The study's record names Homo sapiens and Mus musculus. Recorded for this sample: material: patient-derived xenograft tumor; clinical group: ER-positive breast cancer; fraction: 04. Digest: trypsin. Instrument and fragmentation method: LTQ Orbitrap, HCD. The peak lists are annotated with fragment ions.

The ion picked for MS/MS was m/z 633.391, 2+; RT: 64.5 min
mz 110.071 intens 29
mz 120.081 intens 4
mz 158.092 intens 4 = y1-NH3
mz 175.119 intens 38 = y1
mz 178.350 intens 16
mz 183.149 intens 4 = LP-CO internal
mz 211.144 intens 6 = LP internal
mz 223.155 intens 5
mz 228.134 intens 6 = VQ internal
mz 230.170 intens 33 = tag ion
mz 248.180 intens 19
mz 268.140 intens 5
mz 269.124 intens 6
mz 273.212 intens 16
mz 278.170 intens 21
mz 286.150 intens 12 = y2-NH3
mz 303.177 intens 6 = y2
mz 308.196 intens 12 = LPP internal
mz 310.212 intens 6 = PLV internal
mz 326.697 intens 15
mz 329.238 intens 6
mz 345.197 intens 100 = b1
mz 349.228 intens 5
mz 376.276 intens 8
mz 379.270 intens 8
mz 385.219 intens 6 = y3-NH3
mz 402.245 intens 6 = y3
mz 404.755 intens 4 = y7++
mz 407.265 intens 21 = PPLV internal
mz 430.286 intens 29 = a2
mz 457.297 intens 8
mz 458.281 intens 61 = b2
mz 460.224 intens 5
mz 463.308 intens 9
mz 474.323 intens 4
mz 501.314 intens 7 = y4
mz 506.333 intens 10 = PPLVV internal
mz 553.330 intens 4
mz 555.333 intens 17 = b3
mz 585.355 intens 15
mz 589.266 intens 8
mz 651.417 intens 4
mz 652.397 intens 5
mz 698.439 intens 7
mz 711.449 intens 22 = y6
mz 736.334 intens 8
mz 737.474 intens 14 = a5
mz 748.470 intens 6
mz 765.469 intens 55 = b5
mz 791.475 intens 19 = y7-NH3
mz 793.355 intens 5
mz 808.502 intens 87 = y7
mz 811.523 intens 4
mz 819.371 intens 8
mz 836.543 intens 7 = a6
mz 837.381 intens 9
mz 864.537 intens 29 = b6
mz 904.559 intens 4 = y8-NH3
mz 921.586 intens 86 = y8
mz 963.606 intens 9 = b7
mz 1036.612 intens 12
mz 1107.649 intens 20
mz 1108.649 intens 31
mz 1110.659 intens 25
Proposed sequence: [+229.1629]-DLPPLVVQR
Confidence: confident, 99%
Molecular formula: C55[13C]4H101N14[15N]O15 | Backbone bonds with an ion: 7 of 8 | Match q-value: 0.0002